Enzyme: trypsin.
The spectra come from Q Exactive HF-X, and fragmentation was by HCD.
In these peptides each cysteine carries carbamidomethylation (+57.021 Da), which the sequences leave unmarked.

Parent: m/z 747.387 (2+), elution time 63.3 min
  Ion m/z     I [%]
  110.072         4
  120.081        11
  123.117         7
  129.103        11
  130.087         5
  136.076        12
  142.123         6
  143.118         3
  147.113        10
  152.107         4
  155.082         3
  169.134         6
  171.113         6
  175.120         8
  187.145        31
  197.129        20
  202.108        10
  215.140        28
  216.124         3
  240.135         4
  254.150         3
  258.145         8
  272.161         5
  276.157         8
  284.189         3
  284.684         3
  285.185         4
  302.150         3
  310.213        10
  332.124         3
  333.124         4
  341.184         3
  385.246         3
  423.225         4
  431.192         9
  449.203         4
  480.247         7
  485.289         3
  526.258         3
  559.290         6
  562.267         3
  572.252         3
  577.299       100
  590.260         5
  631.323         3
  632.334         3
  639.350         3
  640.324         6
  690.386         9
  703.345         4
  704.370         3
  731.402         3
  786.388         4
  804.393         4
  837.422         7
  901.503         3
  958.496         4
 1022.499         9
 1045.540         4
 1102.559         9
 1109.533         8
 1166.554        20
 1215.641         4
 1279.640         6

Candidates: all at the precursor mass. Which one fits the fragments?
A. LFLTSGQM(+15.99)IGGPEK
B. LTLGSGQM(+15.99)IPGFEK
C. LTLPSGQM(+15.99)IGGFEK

LTLGSGQM(+15.99)IPGFEK, listed as B.

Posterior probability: 99%
Identified fragments:
- 147.11: y_1+ +K
- 276.16: y_2+ +E
- 423.23: y_3+ +F
- 480.25: y_4+ +G
- 577.30: y_5+ +P
- 690.39: y_6+ +I
- 837.42: y_7+ +M(+15.99)
- 1022.50: y_9+ +GQ
- 1109.53: y_10+ +S
- 1166.55: y_11+ +G
- 1279.64: y_12+ +L
- 640.32: y_12++
- 215.14: b_2+ +LT
- 385.25: b_4+ +LG
- 804.39: b_8+
- 129.10: y_1-H2O+
- 130.09: y_1-NH3+
- 258.15: y_2-H2O+
- 559.29: y_5-H2O+
- 958.50: y_9-CH4SO+
- 1045.54: y_10-CH4SO+
- 1102.56: y_11-CH4SO+
- 1215.64: y_12-CH4SO+
- 631.32: y_12-H2O++
- 197.13: b_2-H2O+
- 310.21: b_3-H2O+
- 639.35: b_7-H2O+
- 786.39: b_8-H2O+
- 187.15: a_2+
- 143.12: int(LG-CO)
- 155.08: int(PG)
- 171.11: int(LG)
- 254.15: int(TLG-H2O)
- 272.16: int(TLG)
- 302.15: int(PGF)
- 333.12: int(GQM(+15.99))
- 431.19: int(PGFE)
- 120.08: imm F